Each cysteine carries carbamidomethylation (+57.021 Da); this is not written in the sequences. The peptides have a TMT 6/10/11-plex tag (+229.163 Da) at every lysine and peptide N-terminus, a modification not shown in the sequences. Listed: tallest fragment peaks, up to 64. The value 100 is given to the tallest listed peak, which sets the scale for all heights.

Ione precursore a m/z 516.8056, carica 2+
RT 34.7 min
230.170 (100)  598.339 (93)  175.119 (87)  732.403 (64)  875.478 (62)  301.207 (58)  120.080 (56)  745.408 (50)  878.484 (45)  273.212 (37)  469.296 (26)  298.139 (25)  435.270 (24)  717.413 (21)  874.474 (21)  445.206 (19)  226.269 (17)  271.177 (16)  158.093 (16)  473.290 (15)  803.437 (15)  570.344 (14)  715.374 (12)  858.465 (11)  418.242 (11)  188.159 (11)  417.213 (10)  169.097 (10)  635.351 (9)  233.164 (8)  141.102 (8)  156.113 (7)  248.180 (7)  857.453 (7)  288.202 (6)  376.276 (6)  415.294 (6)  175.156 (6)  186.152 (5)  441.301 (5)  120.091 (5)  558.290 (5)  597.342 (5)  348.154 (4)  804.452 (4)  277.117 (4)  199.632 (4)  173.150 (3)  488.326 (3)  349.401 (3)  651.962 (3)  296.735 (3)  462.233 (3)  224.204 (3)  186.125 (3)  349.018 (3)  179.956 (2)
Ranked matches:
1) APAEFIR (99%)
Precursor error: -0.0 ppm
Matched intensity: 72%
Bonds covered: 6 of 6
Protein match: Sacsin (SACS, Q9NZJ4)
Position in protein: 3659-3665
Organism: Homo sapiens
Measured neutral mass: 1031.597 Da
Stretches of unproven order: none
Explained peaks: 120.080 = Imm-F, 141.102 = int(PA-CO), 158.093 = y1-NH3, 169.097 = int(PA), 175.119 = y1, 230.170 = whole tag, 271.177 = y2-NH3, 273.212 = a1, 277.117 = int(EF), 288.202 = y2, 298.139 = int(PAE), 301.207 = b1, 348.154 = int(AEF), 418.242 = y3-NH3, 435.270 = y3, 441.301 = a3, 445.206 = int(PAEF), 469.296 = b3, 558.290 = int(PAEFI), 570.344 = a4, 598.339 = b4, 635.351 = y5, 715.374 = y6-NH3, 717.413 = a5, 732.403 = y6, 745.408 = b5

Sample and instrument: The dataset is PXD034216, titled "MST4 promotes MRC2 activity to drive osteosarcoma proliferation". The material is from Homo sapiens. Proteolytic enzyme: trypsin. The instrument was Orbitrap Fusion, and the fragmentation method was HCD.